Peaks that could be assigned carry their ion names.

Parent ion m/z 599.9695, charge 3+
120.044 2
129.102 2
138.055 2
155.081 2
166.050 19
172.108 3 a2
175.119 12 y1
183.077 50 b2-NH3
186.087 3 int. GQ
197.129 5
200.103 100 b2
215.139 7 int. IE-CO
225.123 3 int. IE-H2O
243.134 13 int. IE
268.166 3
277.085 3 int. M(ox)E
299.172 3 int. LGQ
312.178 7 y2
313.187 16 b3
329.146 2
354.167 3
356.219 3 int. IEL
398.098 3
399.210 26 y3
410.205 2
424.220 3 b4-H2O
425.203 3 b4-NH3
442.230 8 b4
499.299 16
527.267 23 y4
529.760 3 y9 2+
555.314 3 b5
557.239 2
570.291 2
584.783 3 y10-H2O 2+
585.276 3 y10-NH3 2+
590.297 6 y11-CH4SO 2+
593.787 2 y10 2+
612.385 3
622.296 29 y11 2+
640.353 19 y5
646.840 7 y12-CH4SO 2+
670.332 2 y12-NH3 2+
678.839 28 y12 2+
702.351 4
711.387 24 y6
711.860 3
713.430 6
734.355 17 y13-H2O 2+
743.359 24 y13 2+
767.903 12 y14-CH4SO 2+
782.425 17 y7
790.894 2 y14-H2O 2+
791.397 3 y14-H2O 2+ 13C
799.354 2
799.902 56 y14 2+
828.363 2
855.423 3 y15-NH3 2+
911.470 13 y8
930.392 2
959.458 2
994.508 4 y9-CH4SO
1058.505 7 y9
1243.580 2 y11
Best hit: AQIELGQM(ox)EAALQSHR
Conf.: confident, 99%
Other contenders: none
Theoretical neutral mass: 1796.8839 Da | Precursor error: +1.5 ppm | Order taken from the database: A1-Q2

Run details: The sample under study is from Homo sapiens. Spectra were acquired by HCD fragmentation.